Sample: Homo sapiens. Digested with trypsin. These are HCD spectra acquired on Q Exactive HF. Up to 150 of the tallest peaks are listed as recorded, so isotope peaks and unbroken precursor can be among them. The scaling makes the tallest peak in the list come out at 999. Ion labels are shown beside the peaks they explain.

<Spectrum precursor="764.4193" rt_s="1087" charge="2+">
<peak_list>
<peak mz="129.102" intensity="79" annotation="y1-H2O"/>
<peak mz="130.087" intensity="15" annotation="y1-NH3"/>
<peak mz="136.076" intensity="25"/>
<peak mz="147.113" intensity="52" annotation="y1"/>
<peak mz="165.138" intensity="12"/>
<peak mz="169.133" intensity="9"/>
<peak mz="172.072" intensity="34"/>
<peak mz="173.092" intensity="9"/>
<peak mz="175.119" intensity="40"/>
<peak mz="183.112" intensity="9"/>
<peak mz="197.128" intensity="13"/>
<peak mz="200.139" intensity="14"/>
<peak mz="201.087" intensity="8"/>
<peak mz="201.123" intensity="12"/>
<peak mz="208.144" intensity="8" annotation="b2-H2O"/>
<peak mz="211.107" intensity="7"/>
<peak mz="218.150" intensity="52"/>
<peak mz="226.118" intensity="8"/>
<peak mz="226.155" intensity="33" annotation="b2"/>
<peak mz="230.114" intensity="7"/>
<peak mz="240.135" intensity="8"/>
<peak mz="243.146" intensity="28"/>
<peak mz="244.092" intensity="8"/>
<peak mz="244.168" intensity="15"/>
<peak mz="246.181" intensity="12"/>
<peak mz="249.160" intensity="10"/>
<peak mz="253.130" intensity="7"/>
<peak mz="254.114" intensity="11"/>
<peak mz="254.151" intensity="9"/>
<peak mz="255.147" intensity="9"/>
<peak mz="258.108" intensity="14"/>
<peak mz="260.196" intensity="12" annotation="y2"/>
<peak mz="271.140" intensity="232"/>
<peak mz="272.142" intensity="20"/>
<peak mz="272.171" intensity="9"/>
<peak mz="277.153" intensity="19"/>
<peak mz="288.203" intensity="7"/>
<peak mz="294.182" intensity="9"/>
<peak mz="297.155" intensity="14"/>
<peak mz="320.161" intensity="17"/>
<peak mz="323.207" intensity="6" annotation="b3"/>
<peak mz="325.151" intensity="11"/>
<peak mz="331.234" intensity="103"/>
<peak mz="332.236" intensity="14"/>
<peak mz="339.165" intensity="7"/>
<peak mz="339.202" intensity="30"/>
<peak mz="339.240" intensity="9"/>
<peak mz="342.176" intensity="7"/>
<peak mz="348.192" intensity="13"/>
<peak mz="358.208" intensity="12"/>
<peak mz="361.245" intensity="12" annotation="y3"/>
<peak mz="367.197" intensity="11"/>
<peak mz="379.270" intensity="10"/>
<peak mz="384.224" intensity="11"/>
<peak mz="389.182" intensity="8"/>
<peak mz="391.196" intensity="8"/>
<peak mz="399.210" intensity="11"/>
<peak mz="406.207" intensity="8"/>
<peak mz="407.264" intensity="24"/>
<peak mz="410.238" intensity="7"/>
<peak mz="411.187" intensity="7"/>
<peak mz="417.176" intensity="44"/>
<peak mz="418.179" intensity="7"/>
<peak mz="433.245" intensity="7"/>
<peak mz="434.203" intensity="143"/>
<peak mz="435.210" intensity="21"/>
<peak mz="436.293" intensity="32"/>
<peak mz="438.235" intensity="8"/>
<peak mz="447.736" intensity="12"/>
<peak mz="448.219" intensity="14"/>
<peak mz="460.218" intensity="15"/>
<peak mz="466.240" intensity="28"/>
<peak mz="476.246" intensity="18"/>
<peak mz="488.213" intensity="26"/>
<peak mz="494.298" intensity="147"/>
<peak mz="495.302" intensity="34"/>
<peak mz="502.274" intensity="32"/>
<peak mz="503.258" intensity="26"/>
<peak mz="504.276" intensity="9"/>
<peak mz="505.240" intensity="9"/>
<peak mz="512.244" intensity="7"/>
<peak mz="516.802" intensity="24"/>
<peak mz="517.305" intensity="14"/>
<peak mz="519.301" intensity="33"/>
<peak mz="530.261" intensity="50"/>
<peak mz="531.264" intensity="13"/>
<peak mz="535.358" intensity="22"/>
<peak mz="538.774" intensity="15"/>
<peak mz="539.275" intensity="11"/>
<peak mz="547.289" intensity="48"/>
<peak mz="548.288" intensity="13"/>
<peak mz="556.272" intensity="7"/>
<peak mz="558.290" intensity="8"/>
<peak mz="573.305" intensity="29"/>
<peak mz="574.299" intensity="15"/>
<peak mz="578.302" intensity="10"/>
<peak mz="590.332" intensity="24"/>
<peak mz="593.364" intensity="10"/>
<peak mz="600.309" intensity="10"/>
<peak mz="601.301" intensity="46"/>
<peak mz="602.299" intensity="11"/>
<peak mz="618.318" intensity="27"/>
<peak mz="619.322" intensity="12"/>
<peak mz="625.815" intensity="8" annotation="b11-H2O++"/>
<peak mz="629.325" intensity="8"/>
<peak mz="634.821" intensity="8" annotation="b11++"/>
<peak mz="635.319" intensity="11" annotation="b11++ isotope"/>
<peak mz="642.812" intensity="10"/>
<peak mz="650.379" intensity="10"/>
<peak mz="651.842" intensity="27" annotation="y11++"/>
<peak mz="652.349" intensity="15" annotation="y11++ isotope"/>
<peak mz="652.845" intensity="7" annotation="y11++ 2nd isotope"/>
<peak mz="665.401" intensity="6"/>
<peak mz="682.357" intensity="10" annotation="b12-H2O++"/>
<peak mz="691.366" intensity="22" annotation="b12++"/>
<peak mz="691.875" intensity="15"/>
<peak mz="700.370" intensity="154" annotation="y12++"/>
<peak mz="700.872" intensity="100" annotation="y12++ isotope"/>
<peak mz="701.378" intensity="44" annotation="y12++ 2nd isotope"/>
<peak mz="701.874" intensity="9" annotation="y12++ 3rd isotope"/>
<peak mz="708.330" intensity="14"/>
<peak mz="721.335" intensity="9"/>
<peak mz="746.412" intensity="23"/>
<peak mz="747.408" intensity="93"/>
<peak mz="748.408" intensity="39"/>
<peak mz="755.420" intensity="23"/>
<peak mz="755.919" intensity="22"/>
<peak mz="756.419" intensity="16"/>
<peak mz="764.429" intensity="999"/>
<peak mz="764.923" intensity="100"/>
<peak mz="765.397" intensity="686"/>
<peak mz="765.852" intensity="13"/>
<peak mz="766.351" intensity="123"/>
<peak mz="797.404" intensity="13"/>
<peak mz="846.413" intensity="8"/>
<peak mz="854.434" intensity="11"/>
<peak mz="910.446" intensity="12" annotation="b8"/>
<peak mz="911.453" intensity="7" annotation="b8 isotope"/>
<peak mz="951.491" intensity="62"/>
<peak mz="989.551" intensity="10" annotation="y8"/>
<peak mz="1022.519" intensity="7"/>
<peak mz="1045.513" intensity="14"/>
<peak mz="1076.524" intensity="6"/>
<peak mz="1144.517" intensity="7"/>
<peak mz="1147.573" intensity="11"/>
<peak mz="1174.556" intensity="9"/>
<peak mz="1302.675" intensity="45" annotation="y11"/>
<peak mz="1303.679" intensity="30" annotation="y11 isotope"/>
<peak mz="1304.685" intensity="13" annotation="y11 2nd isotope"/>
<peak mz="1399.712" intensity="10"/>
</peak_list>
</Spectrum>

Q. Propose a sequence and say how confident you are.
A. KPPTDEELKETIK
Chance of being right: 99%